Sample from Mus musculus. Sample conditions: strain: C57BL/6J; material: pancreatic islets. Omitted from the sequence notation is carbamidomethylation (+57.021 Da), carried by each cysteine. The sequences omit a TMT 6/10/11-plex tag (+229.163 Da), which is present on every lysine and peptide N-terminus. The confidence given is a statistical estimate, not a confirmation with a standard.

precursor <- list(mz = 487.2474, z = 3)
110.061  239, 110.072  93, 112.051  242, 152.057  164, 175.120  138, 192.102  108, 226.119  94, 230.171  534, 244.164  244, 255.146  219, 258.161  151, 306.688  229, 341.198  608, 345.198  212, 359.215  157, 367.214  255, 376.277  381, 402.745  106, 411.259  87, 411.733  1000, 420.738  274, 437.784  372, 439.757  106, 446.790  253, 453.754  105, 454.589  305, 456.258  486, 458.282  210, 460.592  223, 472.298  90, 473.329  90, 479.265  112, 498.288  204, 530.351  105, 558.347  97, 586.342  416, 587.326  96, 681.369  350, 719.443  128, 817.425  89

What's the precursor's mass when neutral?
The neutral mass is 1458.720 Da, from (m/z − 1.00728) × 3.

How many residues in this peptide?
It contains 10 residues.

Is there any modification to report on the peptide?
Yes (deamidation on Q2 and phosphorylation on S4).

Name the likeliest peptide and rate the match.
#1 RQ[+0.9840]PS[+79.9663]PQPSPR 0.99

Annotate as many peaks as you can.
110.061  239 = unassigned, 110.072  93 = unassigned, 112.051  242 = unassigned, 152.057  164 = unassigned, 175.120  138 = y1, 192.102  108 = unassigned, 226.119  94 = unassigned, 230.171  534 = tag ion, 244.164  244 = unassigned, 255.146  219 = y2-NH3, 258.161  151 = b2++, 306.688  229 = b3++, 341.198  608 = y3-H2O, 345.198  212 = unassigned, 359.215  157 = unassigned, 367.214  255 = unassigned, 376.277  381 = unassigned, 402.745  106 = unassigned, 411.259  87 = unassigned, 411.733  1000 = unassigned, 420.738  274 = unassigned, 437.784  372 = unassigned, 439.757  106 = unassigned, 446.790  253 = unassigned, 453.754  105 = b6-H3PO4++, 454.589  305 = precursor-H3PO4+++, 456.258  486 = y4, 458.282  210 = unassigned, 460.592  223 = unassigned, 472.298  90 = unassigned, 473.329  90 = unassigned, 479.265  112 = unassigned, 498.288  204 = b2-NH3, 530.351  105 = unassigned, 558.347  97 = unassigned, 586.342  416 = unassigned, 587.326  96 = unassigned, 681.369  350 = y6, 719.443  128 = unassigned, 817.425  89 = unassigned

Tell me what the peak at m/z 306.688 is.
The peak at m/z 306.688 is b3++: the first 3 residues (RQP), charge 2+.

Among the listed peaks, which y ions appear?
y1, y4 and y6.

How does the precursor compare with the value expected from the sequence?
m/z (calc) = 487.2467; error = +1.4 ppm.